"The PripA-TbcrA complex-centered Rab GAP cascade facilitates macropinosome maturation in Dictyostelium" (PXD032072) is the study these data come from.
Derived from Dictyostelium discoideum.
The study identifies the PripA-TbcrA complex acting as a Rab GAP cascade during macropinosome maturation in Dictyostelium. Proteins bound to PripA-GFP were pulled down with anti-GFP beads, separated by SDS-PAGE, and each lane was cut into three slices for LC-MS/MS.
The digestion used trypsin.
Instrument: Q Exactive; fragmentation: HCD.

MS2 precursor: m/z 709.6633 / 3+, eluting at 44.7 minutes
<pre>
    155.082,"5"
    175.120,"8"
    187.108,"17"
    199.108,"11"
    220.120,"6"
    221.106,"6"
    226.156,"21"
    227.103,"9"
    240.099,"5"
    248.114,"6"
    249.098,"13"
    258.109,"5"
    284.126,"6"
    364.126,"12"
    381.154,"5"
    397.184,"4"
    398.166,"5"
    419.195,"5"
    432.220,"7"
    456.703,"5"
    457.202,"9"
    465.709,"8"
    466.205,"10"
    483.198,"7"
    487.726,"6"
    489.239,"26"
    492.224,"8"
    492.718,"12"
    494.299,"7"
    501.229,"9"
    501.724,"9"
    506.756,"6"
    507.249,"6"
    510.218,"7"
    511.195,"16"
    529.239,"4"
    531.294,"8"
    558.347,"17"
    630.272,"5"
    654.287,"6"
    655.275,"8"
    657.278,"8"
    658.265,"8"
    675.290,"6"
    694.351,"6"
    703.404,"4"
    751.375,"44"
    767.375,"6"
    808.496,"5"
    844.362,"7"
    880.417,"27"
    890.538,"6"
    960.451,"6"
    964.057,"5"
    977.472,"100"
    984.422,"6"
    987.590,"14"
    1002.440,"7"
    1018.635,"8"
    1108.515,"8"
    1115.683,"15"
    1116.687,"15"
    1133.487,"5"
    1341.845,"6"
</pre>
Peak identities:
- 175.120: y1
- 432.220: y3
- 531.294: y4
- 694.351: y5
- 751.375: y6
- 880.417: y7
- 977.472: y8
- 489.239: y8^2
- 1108.515: y9
- 381.154: b3
- 675.290: b5
- 960.451: y8-NH3
- 248.114: b2-H2O
- 249.098: b2-NH3
- 364.126: b3-NH3
- 510.218: b4-H2O
- 511.195: b4-NH3
- 657.278: b5-H2O
- 658.265: b5-NH3
- 844.362: b6-NH3
- 465.709: b7-H2O^2
- 466.205: b7-NH3^2
- 1002.440: b8-NH3
- 501.229: b8-H2O^2
- 501.724: b8-NH3^2
- 1133.487: b9-NH3
- 199.108: int. PE-CO
- 227.103: int. PE
- 240.099: int. QE-H2O
- 258.109: int. QE
- 284.126: int. PEG
Peptide: QHDFFK[+58.0055]SAMPEGYVQER (prob. 75%) / something else (prob. 25%)
Precursor neutral mass: 2125.968 Da